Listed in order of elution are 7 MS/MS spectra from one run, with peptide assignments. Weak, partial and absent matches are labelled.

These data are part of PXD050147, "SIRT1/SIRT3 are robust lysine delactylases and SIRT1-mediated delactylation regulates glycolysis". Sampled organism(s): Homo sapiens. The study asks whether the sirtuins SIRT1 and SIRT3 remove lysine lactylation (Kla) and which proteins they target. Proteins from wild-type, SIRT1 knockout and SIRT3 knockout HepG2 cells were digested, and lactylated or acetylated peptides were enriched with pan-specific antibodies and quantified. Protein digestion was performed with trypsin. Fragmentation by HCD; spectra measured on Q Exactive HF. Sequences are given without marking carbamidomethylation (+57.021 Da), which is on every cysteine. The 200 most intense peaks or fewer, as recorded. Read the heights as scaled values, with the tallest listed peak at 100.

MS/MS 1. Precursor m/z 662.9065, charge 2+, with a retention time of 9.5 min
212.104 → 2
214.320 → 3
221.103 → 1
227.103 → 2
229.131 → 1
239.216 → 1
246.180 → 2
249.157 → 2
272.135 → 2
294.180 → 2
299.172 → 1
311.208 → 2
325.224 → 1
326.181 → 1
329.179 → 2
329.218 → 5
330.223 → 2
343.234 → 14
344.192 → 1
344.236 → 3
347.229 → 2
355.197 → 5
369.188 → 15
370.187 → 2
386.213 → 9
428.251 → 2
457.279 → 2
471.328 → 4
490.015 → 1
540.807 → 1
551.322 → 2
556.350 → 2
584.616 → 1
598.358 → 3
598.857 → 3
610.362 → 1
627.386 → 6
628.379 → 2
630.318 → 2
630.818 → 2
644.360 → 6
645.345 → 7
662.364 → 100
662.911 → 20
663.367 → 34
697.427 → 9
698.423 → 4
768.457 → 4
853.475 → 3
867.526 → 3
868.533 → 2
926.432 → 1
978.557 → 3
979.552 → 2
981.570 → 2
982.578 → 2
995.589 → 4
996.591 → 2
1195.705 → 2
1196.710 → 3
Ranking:
- KK[Lactyl]QVAPEKPVK selected as M+1: 75%
Ions assigned: internal PE = 227.103 | y2 = 246.180 | internal QVA = 299.172 | b2-H2O = 311.208 | y3-H2O = 325.224 | internal K[Lactyl]Q = 329.179 | b2 = 329.218 | b2 isotope = 330.223 | y3 = 343.234 | y3 isotope = 344.236 | internal PEK = 355.197 | internal K[Lactyl]QV = 428.251 | b3 = 457.279 | y4 = 471.328 | internal PEKPV = 551.322 | b4 = 556.350 | y10²⁺ = 598.358 | y10²⁺ isotope = 598.857 | b5-NH3 = 610.362 | b5 = 627.386 | y6 = 697.427 | y7 = 768.457 | b7 = 853.475 | y8 = 867.526 | y8 isotope = 868.533 | y9-NH3 = 978.557 | y9-NH3 isotope = 979.552 | b8 = 981.570 | b8 isotope = 982.578 | y9 = 995.589 | y9 isotope = 996.591 | y10 = 1195.705 | y10 isotope = 1196.710

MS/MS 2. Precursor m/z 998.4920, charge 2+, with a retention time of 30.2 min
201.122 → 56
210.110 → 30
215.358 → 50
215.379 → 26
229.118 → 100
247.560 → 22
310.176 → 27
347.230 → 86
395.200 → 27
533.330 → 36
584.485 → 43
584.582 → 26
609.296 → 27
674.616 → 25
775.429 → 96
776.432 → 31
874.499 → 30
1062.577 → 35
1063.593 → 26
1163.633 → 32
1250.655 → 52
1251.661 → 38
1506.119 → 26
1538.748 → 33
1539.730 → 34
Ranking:
- EVVECQSTSTVGGQSVK[Lactyl]K selected as M+1: 70%
Ions assigned: a2 = 201.122 | b2 = 229.118 | b3-H2O = 310.176 | y2 = 347.230 | y4 = 533.330 | y7 = 775.429 | y7 isotope = 776.432 | y8 = 874.499 | y10 = 1062.577 | y11 = 1163.633 | y12 = 1250.655 | y12 isotope = 1251.661 | y14 = 1538.748

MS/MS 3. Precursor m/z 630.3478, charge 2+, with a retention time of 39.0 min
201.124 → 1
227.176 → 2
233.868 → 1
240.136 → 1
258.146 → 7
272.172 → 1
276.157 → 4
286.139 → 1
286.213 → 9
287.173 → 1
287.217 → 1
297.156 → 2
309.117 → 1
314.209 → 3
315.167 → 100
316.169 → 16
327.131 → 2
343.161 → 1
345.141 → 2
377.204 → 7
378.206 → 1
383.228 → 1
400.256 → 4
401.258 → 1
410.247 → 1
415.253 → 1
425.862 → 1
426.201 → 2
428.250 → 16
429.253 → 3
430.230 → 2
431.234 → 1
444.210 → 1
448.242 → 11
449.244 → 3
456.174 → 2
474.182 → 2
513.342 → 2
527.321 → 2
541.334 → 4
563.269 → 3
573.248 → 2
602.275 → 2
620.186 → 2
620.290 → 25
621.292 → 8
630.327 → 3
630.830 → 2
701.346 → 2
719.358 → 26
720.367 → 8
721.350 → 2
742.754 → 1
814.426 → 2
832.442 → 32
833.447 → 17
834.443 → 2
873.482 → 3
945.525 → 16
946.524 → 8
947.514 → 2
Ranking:
- GGK[Lactyl]IIVGDATEK: 90%
Elemental formula: C54H94N14O20
Error: +3.3 ppm
Bonds covered: 8 of 11
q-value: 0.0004
Protein: Splicing factor 45 (RBM17, Q96I25)
Residues: 274-285
Residues whose order the peaks leave open: G1-K3, E11-K12
Ions assigned: internal II = 227.176 | y2-H2O = 258.146 | y2 = 276.157 | internal K[Lactyl]I-CO = 286.213 | a3 = 287.173 | internal K[Lactyl]I-CO isotope = 287.217 | b3-H2O = 297.156 | internal K[Lactyl]I = 314.209 | b3 = 315.167 | b3 isotope = 316.169 | internal VGDA = 343.161 | internal GDAT = 345.141 | y3 = 377.204 | y3 isotope = 378.206 | a4 = 400.256 | a4 isotope = 401.258 | b4 = 428.250 | b4 isotope = 429.253 | y4-H2O = 430.230 | y4 = 448.242 | y4 isotope = 449.244 | a5 = 513.342 | b5 = 541.334 | y5 = 563.269 | y6-H2O = 602.275 | y6 = 620.290 | y6 isotope = 621.292 | y7-H2O = 701.346 | y7 = 719.358 | y7 isotope = 720.367 | y8-H2O = 814.426 | y8 = 832.442 | y8 isotope = 833.447 | y9 = 945.525 | y9 isotope = 946.524

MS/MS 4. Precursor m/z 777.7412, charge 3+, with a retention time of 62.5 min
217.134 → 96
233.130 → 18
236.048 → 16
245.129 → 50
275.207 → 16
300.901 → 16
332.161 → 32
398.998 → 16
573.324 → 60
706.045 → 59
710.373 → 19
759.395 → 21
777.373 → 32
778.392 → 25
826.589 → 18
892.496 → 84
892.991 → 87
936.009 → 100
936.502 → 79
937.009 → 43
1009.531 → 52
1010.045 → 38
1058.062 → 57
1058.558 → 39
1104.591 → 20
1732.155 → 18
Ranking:
- SEPFSPSLRPEPPK[Lactyl]HPESIK: 40%
Ions assigned: internal PF-CO = 217.134 | internal PF = 245.129 | internal PFS = 332.161 | y5 = 573.324 | y6 = 710.373 | y15²⁺ = 892.496 | y15²⁺ isotope = 892.991 | y16²⁺ = 936.009 | y16²⁺ isotope = 936.502 | y16²⁺ 2nd isotope = 937.009 | y17²⁺ = 1009.531 | y18²⁺ = 1058.062 | y18²⁺ isotope = 1058.558 | y9 = 1104.591

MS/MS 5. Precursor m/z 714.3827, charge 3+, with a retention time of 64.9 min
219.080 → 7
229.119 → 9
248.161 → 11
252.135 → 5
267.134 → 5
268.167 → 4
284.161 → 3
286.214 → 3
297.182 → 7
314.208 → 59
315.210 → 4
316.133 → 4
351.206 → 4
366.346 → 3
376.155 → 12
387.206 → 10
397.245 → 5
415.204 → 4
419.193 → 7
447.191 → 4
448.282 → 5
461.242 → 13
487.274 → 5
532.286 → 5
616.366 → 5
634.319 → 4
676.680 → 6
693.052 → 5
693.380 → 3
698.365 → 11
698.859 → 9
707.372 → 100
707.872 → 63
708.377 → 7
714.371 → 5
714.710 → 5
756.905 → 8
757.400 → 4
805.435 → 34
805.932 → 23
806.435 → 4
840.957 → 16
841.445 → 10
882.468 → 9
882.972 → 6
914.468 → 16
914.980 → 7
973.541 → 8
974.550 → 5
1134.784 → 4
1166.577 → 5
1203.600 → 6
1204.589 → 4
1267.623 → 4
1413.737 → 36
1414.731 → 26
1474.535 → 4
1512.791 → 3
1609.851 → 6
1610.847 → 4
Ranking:
- LK[Lactyl]M[Oxidation]APVPLDDSNRPASLTK: 75%
Ions assigned: internal M[Oxidation]A = 219.080 | internal LD = 229.119 | y2 = 248.161 | internal APV = 268.167 | a2 = 286.214 | b2-NH3 = 297.182 | b2 = 314.208 | b2 isotope = 315.210 | internal M[Oxidation]AP = 316.133 | b3-CH4SO = 397.245 | internal M[Oxidation]APV = 415.204 | y4 = 448.282 | b3 = 461.242 | y9²⁺ = 487.274 | b4 = 532.286 | y6 = 616.366 | precursor-CH4SO³⁺ = 693.052 | precursor-CH4SO³⁺ isotope = 693.380 | y13-H2O²⁺ = 698.365 | y13²⁺ = 707.372 | y13²⁺ isotope = 707.872 | y13²⁺ 2nd isotope = 708.377 | y14²⁺ = 756.905 | y14²⁺ isotope = 757.400 | y15²⁺ = 805.435 | y15²⁺ isotope = 805.932 | y15²⁺ 2nd isotope = 806.435 | y16²⁺ = 840.957 | y17-CH4SO²⁺ = 882.468 | y17-CH4SO²⁺ isotope = 882.972 | y17²⁺ = 914.468 | y9 = 973.541 | y9 isotope = 974.550 | y11 = 1203.600 | y13 = 1413.737 | y13 isotope = 1414.731 | y14 = 1512.791 | y15 = 1609.851 | y15 isotope = 1610.847

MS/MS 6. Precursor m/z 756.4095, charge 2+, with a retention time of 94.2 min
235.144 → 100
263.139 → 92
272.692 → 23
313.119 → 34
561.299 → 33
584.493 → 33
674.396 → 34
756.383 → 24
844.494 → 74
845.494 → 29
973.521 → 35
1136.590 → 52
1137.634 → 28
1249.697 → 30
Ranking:
- VYLYEGLLGK[Lactyl]ER: 85%
Elemental formula: C70H110N16O21
Error: +0.9 ppm
Bonds covered: 6 of 11
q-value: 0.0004
Residues whose order the peaks leave open: V1-Y2, G6-L7, G9-R12
Ions assigned: a2 = 235.144 | b2 = 263.139 | y4 = 561.299 | y5 = 674.396 | y7 = 844.494 | y7 isotope = 845.494 | y8 = 973.521 | y9 = 1136.590 | y10 = 1249.697

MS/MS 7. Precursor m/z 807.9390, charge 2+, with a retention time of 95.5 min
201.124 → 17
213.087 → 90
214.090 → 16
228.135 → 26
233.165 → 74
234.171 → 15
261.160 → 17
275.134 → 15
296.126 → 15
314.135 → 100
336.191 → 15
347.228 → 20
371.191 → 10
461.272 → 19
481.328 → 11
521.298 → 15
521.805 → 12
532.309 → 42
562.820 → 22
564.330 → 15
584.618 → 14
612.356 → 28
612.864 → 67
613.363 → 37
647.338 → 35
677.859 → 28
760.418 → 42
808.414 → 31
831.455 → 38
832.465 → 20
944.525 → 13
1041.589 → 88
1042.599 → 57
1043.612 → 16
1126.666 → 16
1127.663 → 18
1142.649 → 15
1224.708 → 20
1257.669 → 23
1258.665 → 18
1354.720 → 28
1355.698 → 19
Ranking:
- LFPDTPLALDANK[Lactyl]K: 65%
- LFPDTPLALDANKK[Lactyl]: 5%
Localization is not certain.
Ions assigned under the best match: internal PD = 213.087 | internal PD isotope = 214.090 | a2 = 233.165 | a2 isotope = 234.171 | b2 = 261.160 | internal PDT-H2O = 296.126 | internal PDT = 314.135 | y2 = 347.228 | internal ALDA = 371.191 | y3 = 461.272 | y9²⁺ = 521.298 | y9²⁺ isotope = 521.805 | y4 = 532.309 | y10-H2O²⁺ = 562.820 | y5 = 647.338 | y12²⁺ = 677.859 | y6 = 760.418 | y7 = 831.455 | y7 isotope = 832.465 | y9 = 1041.589 | y9 isotope = 1042.599 | y10 = 1142.649 | y11 = 1257.669 | y11 isotope = 1258.665 | y12 = 1354.720